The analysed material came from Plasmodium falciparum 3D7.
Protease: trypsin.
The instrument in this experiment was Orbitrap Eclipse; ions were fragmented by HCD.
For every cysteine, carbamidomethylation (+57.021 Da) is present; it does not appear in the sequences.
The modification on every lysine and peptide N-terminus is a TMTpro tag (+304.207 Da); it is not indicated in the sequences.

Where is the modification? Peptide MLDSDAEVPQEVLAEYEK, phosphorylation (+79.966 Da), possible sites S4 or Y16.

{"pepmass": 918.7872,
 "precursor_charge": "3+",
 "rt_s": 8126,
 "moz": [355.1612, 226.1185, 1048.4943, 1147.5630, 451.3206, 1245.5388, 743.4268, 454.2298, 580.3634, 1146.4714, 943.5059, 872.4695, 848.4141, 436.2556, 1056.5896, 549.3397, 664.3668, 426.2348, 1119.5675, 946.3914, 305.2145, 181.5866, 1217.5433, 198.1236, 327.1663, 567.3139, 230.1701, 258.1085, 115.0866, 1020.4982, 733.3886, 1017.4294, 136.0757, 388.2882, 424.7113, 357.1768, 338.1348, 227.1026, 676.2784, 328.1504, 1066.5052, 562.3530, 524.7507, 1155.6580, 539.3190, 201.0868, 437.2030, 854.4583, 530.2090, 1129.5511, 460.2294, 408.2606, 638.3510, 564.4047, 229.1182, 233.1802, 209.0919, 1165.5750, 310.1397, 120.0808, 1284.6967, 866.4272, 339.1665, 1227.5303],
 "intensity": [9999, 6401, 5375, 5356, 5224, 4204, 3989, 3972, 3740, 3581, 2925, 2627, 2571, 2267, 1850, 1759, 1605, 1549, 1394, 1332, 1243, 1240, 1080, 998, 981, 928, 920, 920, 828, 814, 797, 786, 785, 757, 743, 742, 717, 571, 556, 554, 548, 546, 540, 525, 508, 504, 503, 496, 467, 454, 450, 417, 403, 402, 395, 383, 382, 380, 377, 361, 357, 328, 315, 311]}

So it is S4: MLDS(+79.97)DAEVPQEVLAEYEK. Putting the modification on S4 matches y3 at 743.4268, b7 at 1146.4714 and b8 at 1245.5388; putting it on Y16 does not.

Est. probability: 0.99
Fragment matches: 451.32 y1; 580.36 y2; 743.43 y3; 872.47 y4; 943.51 y5; 1056.59 y6; 1155.66 y7; 1284.70 y8; 436.26 b1; 549.34 b2; 664.37 b3; 946.39 b5; 1017.43 b6; 1146.47 b7; 1245.54 b8; 562.35 y2-H2O; 854.46 y4-H2O; 733.39 b4-H3PO4; 848.41 b5-H3PO4; 1048.49 b7-H3PO4; 1147.56 b8-H3PO4; 1227.53 b8-H2O; 408.26 a1; 1217.54 a8; 198.12 int. PQ-CO; 201.09 int. AE; 226.12 int. PQ; 229.12 int. LD; 258.11 int. QE; 339.17 int. QEV-H2O; 355.16 int. PQE; 357.18 int. QEV; 454.23 int. EVPQ; 567.31 int. PQEVL; 638.35 int. PQEVLA; 136.08 Imm-Y; 305.21 intact tag